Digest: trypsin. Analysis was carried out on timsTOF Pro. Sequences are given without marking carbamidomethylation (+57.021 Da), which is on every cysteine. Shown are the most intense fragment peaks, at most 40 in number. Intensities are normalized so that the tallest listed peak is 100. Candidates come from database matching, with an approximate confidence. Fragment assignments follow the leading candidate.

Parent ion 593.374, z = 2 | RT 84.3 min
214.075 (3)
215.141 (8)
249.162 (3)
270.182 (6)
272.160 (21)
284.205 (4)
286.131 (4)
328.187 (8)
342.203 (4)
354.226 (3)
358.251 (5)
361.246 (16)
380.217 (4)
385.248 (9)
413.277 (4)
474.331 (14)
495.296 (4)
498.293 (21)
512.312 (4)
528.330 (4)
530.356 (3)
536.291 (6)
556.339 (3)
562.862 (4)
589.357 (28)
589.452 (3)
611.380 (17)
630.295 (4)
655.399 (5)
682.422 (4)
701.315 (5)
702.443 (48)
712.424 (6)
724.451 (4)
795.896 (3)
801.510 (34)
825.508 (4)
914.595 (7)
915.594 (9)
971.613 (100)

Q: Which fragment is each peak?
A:
215.141: b2
270.182: internal GLV
272.160: b3
328.187: internal VLD
342.203: internal LDI
361.246: y3
385.248: b4
474.331: y4
589.357: y5
702.443: y6
712.424: b7
801.510: y7
825.508: b8
914.595: y8
971.613: y9

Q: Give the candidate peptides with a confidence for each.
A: TIGLVLDILTK - very strong, 99%